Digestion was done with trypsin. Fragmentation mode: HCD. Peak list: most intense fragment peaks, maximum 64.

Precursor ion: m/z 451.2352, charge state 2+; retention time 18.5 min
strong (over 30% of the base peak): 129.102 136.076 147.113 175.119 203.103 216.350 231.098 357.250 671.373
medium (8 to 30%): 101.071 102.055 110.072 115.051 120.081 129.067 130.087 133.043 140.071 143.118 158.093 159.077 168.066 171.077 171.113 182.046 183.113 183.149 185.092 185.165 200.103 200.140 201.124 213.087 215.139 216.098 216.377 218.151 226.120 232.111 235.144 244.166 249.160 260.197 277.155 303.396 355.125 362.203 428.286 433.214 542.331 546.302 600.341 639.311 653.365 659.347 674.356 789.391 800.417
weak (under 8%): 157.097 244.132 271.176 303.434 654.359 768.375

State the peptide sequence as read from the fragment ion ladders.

The neutral mass is 900.456 Da for the 2+ precursor at m/z 451.2352.

For the y series, read from the C-terminus and start from water plus a proton (19.018):
y1 147.113: +128.095 = K
y2 260.197: +113.084 = L/I
y3 357.250: +97.053 = P
y4 428.286: +71.036 = A
y5 542.331: +114.045 = N
y6 671.373: +129.042 = E
y7 800.417: +129.044 = E
Difference between MH+ and the last y ion: 101.05 = T

Matched to TEENAPLK, 900.455 Da calc. The steps do not tell L from I, so the letters chosen there are not shown by the ladders.

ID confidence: 0.99
Ions assigned: {"147.11": "y1", "260.20": "y2", "357.25": "y3", "428.29": "y4", "542.33": "y5", "671.37": "y6", "800.42": "y7", "231.10": "b2", "129.10": "y1-18", "130.09": "y1-17", "653.37": "y6-18", "213.09": "b2-18", "203.10": "a2", "102.06": "imm E"}